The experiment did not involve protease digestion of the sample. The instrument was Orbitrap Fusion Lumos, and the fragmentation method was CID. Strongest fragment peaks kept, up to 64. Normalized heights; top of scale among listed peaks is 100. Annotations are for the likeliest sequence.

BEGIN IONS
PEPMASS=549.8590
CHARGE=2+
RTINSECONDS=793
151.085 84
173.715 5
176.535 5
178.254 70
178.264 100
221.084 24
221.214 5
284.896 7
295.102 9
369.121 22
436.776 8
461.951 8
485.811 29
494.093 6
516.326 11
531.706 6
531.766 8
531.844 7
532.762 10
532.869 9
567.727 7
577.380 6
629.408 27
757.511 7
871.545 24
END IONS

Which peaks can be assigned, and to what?
516.33 [y4]; 629.41 [y5 +I]; 757.51 [y6 +K]; 871.55 [y7 +N]; 485.81 [y8(2+) +V]

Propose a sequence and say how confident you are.
KVNKIVKNR
Confidence: 99%

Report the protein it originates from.
Kinesin-like protein KIF2A (KIF2A, O00139), residues 87 to 95.

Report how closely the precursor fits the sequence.
The calculated value is m/z 549.8589, and the resulting error is +0.1 ppm.